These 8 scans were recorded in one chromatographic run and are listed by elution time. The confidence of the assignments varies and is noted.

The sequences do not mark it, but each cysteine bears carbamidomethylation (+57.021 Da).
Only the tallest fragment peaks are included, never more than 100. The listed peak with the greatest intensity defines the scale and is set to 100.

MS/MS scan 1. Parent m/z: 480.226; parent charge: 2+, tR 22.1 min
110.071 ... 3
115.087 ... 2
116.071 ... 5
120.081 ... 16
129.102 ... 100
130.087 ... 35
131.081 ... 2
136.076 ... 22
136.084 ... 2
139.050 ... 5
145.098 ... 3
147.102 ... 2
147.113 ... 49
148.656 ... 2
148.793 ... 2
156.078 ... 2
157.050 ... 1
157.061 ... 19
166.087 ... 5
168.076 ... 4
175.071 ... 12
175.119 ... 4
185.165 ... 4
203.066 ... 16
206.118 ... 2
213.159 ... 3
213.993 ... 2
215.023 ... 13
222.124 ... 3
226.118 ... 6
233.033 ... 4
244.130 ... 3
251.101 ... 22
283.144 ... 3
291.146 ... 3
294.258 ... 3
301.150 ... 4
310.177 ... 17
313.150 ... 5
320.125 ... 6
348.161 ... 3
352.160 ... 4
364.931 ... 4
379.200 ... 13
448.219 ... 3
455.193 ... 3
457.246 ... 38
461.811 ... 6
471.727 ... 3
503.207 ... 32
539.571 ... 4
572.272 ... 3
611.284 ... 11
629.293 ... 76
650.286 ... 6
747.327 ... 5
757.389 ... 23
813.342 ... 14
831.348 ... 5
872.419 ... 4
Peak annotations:
mz,ion
147.113,y1 +K
310.177,y2 +Y
457.246,y3 +F
572.272,y4 +D
629.293,y5 +G
757.389,y6 +K
379.200,y6^2
872.419,y7 +D
203.066,b2 +SD
503.207,b5 +KGD
813.342,b7 +FY
129.102,y1-H2O
130.087,y1-NH3
611.284,y5-H2O
313.150,b3-H2O
175.071,a2
244.130,internal DK
301.150,internal DKG
320.125,internal GDF
448.219,internal KGDF
120.081,imm. F
136.076,imm. Y
Putative peptide: SDKGDFYK
Assignment confidence: 0.99
Next best: -
Explained intensity: 74%; Bond coverage: 7 of 7; Protein match: Exocyst complex component 1 (EXOC1, Q9NV70)

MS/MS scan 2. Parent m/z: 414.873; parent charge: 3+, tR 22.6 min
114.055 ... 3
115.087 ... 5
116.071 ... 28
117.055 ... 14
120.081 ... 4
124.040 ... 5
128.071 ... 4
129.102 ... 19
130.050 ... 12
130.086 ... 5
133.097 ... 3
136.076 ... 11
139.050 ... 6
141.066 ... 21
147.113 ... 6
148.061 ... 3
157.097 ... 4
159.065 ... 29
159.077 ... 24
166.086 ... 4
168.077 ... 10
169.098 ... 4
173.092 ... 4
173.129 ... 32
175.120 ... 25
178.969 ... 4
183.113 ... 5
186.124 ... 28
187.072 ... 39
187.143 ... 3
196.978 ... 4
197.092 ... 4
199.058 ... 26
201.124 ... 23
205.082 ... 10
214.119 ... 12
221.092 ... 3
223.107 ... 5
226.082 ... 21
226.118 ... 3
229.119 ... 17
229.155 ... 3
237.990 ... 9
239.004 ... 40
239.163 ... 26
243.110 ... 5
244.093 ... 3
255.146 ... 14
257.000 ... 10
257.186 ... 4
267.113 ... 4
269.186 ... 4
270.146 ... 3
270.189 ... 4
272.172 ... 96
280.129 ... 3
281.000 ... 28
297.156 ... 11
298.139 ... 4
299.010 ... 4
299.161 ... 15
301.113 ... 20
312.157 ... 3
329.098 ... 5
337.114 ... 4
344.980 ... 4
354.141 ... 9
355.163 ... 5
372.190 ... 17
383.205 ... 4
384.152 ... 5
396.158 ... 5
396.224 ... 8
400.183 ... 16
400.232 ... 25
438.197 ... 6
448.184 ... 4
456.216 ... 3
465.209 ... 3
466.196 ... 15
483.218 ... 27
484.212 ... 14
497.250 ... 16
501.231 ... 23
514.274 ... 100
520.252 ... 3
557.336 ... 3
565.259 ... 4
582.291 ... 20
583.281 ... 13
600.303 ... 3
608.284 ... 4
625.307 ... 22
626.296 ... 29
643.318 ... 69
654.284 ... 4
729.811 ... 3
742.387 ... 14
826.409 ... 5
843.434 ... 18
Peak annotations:
mz,ion
175.120,y1 +R
272.172,y2 +P
400.232,y3 +Q
514.274,y4 +N
643.318,y5 +E
742.387,y6 +V
843.434,y7 +T
187.072,b2 +GE
301.113,b3 +N
400.183,b4 +V
501.231,b5 +T
600.303,b6 +V
255.146,y2-NH3
383.205,y3-NH3
497.250,y4-NH3
625.307,y5-H2O
626.296,y5-NH3
826.409,y7-NH3
483.218,b5-H2O
582.291,b6-H2O
583.281,b6-NH3
159.077,a2
372.190,a4
173.129,internal VT-CO
183.113,internal VT-H2O
186.124,internal NV-CO
201.124,internal VT
214.119,internal NV
226.082,internal EN-H2O
226.118,internal QP
229.119,internal VE
243.110,internal NQ
244.093,internal EN
Putative peptide: GENVTVENQPR
Assignment confidence: 0.99
Next best: -
Explained intensity: 59%; Bond coverage: 9 of 10; Protein match: Exocyst complex component 4 (EXOC4, Q96A65)

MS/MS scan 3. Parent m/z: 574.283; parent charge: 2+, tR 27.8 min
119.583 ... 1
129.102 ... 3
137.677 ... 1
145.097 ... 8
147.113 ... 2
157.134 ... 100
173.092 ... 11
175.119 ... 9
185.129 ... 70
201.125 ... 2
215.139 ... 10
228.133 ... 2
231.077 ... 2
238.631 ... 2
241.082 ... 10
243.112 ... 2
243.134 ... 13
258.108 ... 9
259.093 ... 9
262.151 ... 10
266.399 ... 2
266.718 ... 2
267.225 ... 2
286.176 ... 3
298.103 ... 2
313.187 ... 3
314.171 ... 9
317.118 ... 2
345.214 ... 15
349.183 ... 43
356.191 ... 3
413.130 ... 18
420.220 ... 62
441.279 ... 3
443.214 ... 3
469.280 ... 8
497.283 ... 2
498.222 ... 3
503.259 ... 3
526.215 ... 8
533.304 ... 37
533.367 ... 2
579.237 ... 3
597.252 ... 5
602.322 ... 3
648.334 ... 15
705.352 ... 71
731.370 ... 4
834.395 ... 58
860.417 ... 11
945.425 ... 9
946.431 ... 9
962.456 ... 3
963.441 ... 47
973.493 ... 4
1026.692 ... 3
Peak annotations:
mz,ion
175.119,y1 +R
262.151,y2 +S
349.183,y3 +S
420.220,y4 +A
533.304,y5 +L
648.334,y6 +D
705.352,y7 +G
834.395,y8 +E
963.441,y9 +Q(+0.98)
185.129,b2 +AL
314.171,b3 +Q(+0.98)
443.214,b4 +E
945.425,y9-H2O
597.252,b6-H2O
157.134,a2
286.176,a3
215.139,internal LQ(+0.98)-CO
241.082,internal Q(+0.98)E-H2O
243.134,internal LQ(+0.98)
259.093,internal Q(+0.98)E
946.431,y9-H2O iso1
Putative peptide: ALQ(+0.98)EGDLASSR
Assignment confidence: 0.99
Next best: -
Explained intensity: 80%; Bond coverage: 9 of 10; Protein match: Exocyst complex component 1 (EXOC1, Q9NV70)

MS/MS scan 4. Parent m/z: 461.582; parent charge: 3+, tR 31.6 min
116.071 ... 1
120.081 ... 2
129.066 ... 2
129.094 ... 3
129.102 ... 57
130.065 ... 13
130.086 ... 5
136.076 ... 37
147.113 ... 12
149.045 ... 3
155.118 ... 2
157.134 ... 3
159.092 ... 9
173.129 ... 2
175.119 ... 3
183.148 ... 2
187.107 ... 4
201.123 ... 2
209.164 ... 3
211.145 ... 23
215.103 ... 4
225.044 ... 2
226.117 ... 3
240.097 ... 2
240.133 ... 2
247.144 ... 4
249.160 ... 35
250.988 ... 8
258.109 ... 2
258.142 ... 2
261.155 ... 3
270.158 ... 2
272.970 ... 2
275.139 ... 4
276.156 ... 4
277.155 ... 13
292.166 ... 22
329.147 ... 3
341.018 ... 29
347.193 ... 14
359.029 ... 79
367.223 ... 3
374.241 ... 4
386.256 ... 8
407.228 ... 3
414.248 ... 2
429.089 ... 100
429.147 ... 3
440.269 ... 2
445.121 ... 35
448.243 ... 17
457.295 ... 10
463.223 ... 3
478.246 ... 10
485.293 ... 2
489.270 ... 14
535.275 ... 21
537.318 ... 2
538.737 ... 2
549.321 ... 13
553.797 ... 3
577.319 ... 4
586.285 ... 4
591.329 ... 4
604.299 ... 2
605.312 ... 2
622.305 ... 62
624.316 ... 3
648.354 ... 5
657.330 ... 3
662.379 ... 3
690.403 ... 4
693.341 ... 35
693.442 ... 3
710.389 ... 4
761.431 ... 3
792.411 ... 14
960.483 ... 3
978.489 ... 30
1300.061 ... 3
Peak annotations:
mz,ion
147.113,y1 +K
276.156,y2 +E
347.193,y3 +A
448.243,y4 +T
535.275,y5 +S
622.305,y6 +S
693.341,y7 +A
792.411,y8 +V
978.489,y9 +W
553.797,y10^2 +K
277.155,b2 +IY
591.329,b4 +KW
690.403,b5 +V
761.431,b6 +A
129.102,y1-H2O
130.086,y1-NH3
258.142,y2-H2O
604.299,y6-H2O
960.483,y9-H2O
249.160,a2
414.248,internal KWV
478.246,internal YKW
136.076,imm. Y
159.092,imm. W
Putative peptide: IYKWVASSTAEK
Assignment confidence: 0.99
Next best: -
Explained intensity: 45%; Bond coverage: 10 of 11; Protein match: Exocyst complex component 1 (EXOC1, Q9NV70)

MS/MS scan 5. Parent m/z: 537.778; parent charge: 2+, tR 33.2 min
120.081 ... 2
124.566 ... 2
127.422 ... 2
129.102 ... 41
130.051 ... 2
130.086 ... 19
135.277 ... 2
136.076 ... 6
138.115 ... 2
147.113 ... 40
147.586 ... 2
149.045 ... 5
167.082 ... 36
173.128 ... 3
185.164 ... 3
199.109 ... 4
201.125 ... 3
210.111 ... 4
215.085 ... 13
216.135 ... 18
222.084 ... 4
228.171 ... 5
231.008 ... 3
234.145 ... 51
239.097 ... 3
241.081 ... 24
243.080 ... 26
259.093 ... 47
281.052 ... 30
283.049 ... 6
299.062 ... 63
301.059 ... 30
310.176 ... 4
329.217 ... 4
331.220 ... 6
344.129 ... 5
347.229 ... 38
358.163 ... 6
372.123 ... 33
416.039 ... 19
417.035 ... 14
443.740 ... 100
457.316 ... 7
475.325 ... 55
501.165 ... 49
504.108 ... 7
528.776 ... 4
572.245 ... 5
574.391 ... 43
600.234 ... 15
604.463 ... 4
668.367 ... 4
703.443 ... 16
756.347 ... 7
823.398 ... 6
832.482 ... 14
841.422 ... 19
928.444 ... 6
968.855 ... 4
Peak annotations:
mz,ion
147.113,y1 +K
234.145,y2 +S
347.229,y3 +I
475.325,y4 +K
574.391,y5 +V
832.482,y7 +EE
243.080,b2 +(-17.03)-QM
372.123,b3 +E
501.165,b4 +E
600.234,b5 +V
928.444,b8 +KIS
129.102,y1-H2O
130.086,y1-NH3
216.135,y2-H2O
329.217,y3-H2O
457.316,y4-H2O
823.398,b7-H2O
215.085,a2
344.129,a3
528.776,precursor-H2O^2
173.128,internal IS-CO
201.125,internal IS
228.171,internal VK
241.081,internal EE-H2O
259.093,internal EE
358.163,internal EEV
Putative peptide: (-17.03)-QMEEVKISK
Assignment confidence: 0.99
Next best: -
Explained intensity: 58%; Bond coverage: 7 of 8; Protein match: Exocyst complex component 1 (EXOC1, Q9NV70)

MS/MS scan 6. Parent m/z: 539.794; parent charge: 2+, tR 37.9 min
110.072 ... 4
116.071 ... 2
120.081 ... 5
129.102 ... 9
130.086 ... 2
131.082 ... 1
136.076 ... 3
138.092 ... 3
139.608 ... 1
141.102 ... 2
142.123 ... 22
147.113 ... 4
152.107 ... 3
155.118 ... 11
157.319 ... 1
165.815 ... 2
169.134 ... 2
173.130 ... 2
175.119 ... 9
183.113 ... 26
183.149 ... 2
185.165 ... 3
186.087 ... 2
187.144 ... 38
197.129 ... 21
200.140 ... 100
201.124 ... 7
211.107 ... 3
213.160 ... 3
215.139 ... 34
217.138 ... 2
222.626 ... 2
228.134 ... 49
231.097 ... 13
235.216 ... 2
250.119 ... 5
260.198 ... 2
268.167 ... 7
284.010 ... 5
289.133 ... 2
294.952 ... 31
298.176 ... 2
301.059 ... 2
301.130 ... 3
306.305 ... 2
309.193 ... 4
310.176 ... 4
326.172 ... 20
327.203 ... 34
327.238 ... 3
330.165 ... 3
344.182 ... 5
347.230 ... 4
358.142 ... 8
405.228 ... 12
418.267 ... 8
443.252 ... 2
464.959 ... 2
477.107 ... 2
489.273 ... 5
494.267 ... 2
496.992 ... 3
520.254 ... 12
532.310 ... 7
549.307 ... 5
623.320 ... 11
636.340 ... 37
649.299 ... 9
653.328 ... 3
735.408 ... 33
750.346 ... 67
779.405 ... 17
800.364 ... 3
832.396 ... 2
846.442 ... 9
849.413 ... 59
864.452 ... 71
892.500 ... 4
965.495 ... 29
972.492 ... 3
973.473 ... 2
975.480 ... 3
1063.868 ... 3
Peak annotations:
mz,ion
147.113,y1 +K
260.198,y2 +L
347.230,y3 +S
418.267,y4 +A
549.307,y5 +M
636.340,y6 +S
735.408,y7 +V
864.452,y8 +Q(+0.98)
965.495,y9 +T
215.139,b2 +IT
344.182,b3 +Q(+0.98)
443.252,b4 +V
129.102,y1-H2O
130.086,y1-NH3
846.442,y8-H2O
197.129,b2-H2O
326.172,b3-H2O
187.144,a2
330.165,internal TQ(+0.98)V
Putative peptide: ITQ(+0.98)VSMASLK
Assignment confidence: 0.99
Next best: -
Explained intensity: 35%; Bond coverage: 9 of 9; Protein match: Exocyst complex component 2 (EXOC2, Q96KP1)

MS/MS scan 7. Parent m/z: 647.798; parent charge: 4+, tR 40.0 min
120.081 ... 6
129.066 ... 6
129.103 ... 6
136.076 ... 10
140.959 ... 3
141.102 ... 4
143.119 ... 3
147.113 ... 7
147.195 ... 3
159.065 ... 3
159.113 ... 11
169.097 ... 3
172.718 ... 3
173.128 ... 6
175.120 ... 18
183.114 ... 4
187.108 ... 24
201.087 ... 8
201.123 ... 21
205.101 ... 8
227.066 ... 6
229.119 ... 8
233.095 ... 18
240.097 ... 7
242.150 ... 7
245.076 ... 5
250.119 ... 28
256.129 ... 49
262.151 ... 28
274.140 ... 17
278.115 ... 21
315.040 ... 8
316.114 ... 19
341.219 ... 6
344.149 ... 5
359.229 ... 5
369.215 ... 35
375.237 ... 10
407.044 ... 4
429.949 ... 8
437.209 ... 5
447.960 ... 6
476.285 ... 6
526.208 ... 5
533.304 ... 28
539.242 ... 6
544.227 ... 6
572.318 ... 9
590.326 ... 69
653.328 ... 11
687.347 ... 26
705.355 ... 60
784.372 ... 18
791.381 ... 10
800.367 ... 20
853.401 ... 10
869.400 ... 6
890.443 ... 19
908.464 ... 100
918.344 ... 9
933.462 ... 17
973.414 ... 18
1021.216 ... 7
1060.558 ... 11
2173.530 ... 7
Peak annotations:
mz,ion
175.120,y1 +R
262.151,y2 +S
375.237,y3 +L
476.285,y4 +T
533.304,y5 +G
590.326,y6 +G
705.355,y7 +D
933.462,y9 +DL
242.150,b2 +LQ
853.401,b7
572.318,y6-H2O
687.347,y7-H2O
256.129,internal PGT
316.114,internal AED
344.149,internal DLD
Putative peptide: LQQHQSMPGTM(+15.99)AEAEDLDGGTLSR
Assignment confidence: 0.60
Next best: LQQHQSM(+15.99)PGTMAEAEDLDGGTLSR 0.30
Same sequence; the site is what is uncertain.
Protein match: Exocyst complex component 1 (EXOC1, Q9NV70)

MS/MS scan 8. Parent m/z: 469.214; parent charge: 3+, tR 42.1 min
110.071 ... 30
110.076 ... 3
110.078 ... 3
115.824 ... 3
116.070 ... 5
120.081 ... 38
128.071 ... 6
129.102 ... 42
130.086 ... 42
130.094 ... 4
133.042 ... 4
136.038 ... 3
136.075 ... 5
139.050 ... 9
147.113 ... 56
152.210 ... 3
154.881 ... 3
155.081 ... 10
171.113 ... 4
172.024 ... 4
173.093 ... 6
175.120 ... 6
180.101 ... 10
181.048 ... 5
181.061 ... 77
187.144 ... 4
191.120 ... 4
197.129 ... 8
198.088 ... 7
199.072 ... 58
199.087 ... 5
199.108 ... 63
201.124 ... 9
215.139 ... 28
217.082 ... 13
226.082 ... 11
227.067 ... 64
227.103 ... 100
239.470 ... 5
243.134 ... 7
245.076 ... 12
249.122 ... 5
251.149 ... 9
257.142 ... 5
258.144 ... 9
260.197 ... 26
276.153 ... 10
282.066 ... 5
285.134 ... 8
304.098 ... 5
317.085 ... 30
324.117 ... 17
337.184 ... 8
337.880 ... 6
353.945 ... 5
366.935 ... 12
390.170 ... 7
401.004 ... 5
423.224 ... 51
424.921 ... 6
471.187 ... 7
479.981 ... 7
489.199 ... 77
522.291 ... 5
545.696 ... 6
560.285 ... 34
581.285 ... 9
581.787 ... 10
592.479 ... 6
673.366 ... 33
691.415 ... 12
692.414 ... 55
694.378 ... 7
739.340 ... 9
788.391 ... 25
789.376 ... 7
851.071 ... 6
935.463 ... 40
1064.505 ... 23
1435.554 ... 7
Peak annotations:
mz,ion
147.113,y1 +K
276.153,y2 +E
423.224,y3 +F
560.285,y4 +H
673.366,y5 +L
337.184,y5^2
788.391,y6 +D
935.463,y7 +F
1064.505,y8 +E
581.285,y9^2 +P
245.076,b2 +EN(+0.98)
129.102,y1-H2O
130.086,y1-NH3
258.144,y2-H2O
227.067,b2-H2O
324.117,b3-H2O
217.082,a2
489.199,internal N(+0.98)PEF
739.340,internal PEFDLH
110.071,imm. H
120.081,imm. F
581.787,y9^2 iso1
Putative peptide: EN(+0.98)PEFDLHFEK
Assignment confidence: 0.99
Next best: -
Explained intensity: 47%; Bond coverage: 9 of 10; Protein match: Exocyst complex component 1 (EXOC1, Q9NV70)

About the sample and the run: Source species: Homo sapiens. The proteins were cleaved with trypsin. For these spectra the fragmentation method was HCD.